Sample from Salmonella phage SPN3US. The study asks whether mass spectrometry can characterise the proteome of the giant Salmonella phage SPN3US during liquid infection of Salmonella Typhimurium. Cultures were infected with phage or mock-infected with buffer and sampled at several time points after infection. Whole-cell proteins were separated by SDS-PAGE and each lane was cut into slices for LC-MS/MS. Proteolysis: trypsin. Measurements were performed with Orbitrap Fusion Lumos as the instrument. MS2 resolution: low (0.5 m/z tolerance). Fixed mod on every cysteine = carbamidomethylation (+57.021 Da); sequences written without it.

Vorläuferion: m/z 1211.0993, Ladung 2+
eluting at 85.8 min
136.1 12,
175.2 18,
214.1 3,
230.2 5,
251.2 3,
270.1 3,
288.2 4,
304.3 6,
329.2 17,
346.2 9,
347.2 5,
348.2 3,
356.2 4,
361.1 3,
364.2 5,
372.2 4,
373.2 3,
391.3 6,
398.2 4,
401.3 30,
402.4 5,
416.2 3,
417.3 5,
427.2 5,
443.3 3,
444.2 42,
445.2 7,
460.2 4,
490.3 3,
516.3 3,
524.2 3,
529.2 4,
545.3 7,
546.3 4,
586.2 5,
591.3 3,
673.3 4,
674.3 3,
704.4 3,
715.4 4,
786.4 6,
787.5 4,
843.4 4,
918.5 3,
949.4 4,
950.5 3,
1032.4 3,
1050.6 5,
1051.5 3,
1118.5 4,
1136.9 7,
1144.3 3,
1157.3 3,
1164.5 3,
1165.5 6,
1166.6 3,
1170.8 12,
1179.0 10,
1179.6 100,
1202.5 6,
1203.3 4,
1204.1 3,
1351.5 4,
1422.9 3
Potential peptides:
1) RGDDFITLNAEQAM[Oxidation]QGAADILR (0.99)
Precursor mass error: +3.6 ppm | Matched intensity: 34% | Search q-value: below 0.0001 | Precursor neutral mass: 2420.184 Da | Residues whose order the peaks leave open: R1-G2, T7-L8, A10-M14, G16-A18
Peak annotations: y1 at 175.2 | b2 at 214.1 | y2-H2O at 270.1 | y2 at 288.2 | b3 at 329.2 | y3 at 401.3 | y3 13C at 402.4 | a4 at 416.2 | b4-NH3 at 427.2 | b4 at 444.2 | b4 13C at 445.2 | y4 at 516.3 | b5 at 591.3 | b6 at 704.4 | y7 at 715.4 | y8 at 843.4 | b8 at 918.5 | b9 at 1032.4